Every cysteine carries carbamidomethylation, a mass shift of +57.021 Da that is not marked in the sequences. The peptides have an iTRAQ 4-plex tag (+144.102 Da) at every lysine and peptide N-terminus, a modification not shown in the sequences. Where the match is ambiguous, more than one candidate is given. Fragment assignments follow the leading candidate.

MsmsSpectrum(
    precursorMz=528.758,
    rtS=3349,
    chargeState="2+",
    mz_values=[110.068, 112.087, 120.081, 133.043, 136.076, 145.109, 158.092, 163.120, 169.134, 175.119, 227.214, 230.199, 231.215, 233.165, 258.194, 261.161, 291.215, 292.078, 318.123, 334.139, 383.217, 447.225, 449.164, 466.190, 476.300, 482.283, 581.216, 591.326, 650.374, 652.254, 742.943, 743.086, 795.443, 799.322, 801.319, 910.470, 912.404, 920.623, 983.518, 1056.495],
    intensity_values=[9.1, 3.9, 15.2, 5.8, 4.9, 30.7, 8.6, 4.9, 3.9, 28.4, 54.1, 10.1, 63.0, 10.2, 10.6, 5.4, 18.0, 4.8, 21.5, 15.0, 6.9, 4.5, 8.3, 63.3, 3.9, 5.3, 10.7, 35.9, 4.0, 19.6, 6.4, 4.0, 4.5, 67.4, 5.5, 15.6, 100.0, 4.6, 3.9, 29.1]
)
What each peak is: y1 = 175.119 | y3 = 466.190 | y4 = 581.216 | y5 = 652.254 | y6 = 799.322 | b1 = 258.194 | b3 = 476.300 | b4 = 591.326 | y1-NH3 = 158.092 | y2-NH3 = 318.123 | y3-NH3 = 449.164 | a1 = 230.199 | internal MC = 292.078 | internal FAD = 334.139 | imm R-NH3 = 112.087 | imm F = 120.081 | imm C(cam) = 133.043 | whole tag = 145.109
Proposed sequence: LFADMCR
Estimated confidence: 99%
Modifications: only the fixed ones; Calculated mass: 1055.5014 Da; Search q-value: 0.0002; Taxon: Neisseria gonorrhoeae; Observed mass: 1055.501 Da; Residues whose order the peaks leave open: M5-C6

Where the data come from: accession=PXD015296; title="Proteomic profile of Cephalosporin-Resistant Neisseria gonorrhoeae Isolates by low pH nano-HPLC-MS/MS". The sample was obtained from Neisseria gonorrhoeae. Proteolysis was carried out with trypsin. Spectrometer: Q Exactive.